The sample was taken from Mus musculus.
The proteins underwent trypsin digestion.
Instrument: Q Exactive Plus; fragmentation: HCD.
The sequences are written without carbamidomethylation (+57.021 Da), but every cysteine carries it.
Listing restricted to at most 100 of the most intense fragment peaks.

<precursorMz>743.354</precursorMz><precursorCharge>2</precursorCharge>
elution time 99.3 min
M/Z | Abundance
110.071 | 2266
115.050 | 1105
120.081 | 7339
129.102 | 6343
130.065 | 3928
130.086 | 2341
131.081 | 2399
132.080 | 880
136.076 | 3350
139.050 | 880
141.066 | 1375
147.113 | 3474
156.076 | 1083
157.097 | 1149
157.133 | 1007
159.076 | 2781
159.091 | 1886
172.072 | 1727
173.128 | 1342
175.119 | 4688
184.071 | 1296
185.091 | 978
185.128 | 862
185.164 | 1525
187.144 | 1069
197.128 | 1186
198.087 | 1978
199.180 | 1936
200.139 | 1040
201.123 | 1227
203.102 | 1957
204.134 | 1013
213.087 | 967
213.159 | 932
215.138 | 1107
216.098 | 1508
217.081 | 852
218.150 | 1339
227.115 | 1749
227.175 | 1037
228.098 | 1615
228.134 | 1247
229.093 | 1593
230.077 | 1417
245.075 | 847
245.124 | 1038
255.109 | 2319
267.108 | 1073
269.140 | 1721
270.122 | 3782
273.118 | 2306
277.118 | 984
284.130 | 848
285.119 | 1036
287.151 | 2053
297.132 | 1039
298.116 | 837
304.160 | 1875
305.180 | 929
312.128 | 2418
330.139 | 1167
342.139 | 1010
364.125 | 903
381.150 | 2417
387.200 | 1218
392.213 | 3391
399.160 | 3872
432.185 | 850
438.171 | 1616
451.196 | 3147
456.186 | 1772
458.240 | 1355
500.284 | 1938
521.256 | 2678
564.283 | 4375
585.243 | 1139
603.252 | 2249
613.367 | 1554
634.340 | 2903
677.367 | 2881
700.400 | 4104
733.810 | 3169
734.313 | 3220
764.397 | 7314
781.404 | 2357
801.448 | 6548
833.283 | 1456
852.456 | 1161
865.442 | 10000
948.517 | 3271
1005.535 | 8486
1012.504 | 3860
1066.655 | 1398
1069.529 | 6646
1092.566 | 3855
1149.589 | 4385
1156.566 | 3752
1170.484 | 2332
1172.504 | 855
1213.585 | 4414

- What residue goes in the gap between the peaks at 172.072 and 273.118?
  Observed 101.046, residue mass 101.048, matched to threonine (T).

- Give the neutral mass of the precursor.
  The calculation (m/z − 1.00728) × 2 returns 1484.693 Da.

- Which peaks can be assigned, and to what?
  {"y1": 175.119, "y2": 304.160, "y3": 451.196, "y4": 564.283, "y5": 677.367, "y6": 764.397, "y7": 865.442, "y8": 1012.504, "y9": 1069.529, "y10": 1156.566, "y11": 1213.585, "b2": 115.050, "b3": 172.072, "b4": 273.118, "b5": 330.139, "y3-CH4SO": 387.200, "y4-CH4SO": 500.284, "y5-CH4SO": 613.367, "y6-CH4SO": 700.400, "y7-CH4SO": 801.448, "y8-CH4SO": 948.517, "y9-CH4SO": 1005.535, "y10-CH4SO": 1092.566, "y11-CH4SO": 1149.589, "b4-H2O": 255.109, "b5-H2O": 312.128, "b6-H2O": 399.160, "b7-H2O": 456.186, "b8-H2O": 603.252, "a4": 245.124, "GGT-H2O internal": 198.087, "GGT internal": 216.098, "immonium F": 120.081}

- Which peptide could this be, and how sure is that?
  GGGTGSGFTSLLM[+15.9949]ER
Chance of being right: 99%
Runners-up: n/a

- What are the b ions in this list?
  b2, b3, b4 and b5.